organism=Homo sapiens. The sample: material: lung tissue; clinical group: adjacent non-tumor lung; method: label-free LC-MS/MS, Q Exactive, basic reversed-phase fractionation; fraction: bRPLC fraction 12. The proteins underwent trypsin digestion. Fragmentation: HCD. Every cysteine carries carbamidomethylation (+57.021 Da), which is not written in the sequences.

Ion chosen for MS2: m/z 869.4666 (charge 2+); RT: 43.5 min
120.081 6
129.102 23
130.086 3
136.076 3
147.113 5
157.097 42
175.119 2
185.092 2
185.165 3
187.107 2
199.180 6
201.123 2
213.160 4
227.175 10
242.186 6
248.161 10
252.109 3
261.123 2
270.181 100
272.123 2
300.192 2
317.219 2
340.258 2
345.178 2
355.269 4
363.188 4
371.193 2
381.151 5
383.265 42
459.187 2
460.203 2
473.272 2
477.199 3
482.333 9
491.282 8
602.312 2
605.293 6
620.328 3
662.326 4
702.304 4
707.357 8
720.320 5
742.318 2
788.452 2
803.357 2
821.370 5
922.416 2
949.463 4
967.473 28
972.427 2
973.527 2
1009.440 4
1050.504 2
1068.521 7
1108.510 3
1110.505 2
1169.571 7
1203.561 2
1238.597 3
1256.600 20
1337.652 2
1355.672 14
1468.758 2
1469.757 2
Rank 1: [Carbamyl]-LLIVSTTPYSEKDTK (99%)
Molecular formula: C77H128N18O27
Calculated monoisotopic mass: 1736.9196 Da
Error: -0.6 ppm
Explained intensity: 86%
Backbone bonds with an ion: 13 of 14
From protein: RuvB-like 2 (RUVBL2, Q9Y230)
Peaks accounted for:
120.081 6 unknown
129.102 23 a1
130.086 3 y1-NH3
136.076 3 imm. Y
147.113 5 y1
157.097 42 b1
175.119 2 unknown
185.092 2 unknown
185.165 3 int IV-CO
187.107 2 int VS
199.180 6 int LI-CO
201.123 2 unknown
213.160 4 int IV
227.175 10 int LI
242.186 6 a2
248.161 10 y2
252.109 3 unknown
261.123 2 int PY
270.181 100 b2
272.123 2 unknown
300.192 2 int IVS
317.219 2 unknown
340.258 2 unknown
345.178 2 y3-H2O
355.269 4 a3
363.188 4 y3
371.193 2 unknown
381.151 5 unknown
383.265 42 b3
459.187 2 unknown
460.203 2 int SEKD
473.272 2 y4-H2O
477.199 3 int PYSE
482.333 9 b4
491.282 8 y4
602.312 2 y5-H2O
605.293 6 int PYSEK
620.328 3 y5
662.326 4 unknown
702.304 4 unknown
707.357 8 y6
720.320 5 int PYSEKD
742.318 2 unknown
788.452 2 unknown
803.357 2 unknown
821.370 5 unknown
922.416 2 unknown
949.463 4 y8-H2O
967.473 28 y8
972.427 2 unknown
973.527 2 unknown
1009.440 4 unknown
1050.504 2 y9-H2O
1068.521 7 y9
1108.510 3 unknown
1110.505 2 unknown
1169.571 7 y10
1203.561 2 unknown
1238.597 3 y11-H2O
1256.600 20 y11
1337.652 2 y12-H2O
1355.672 14 y12
1468.758 2 y13
1469.757 2 y13 13C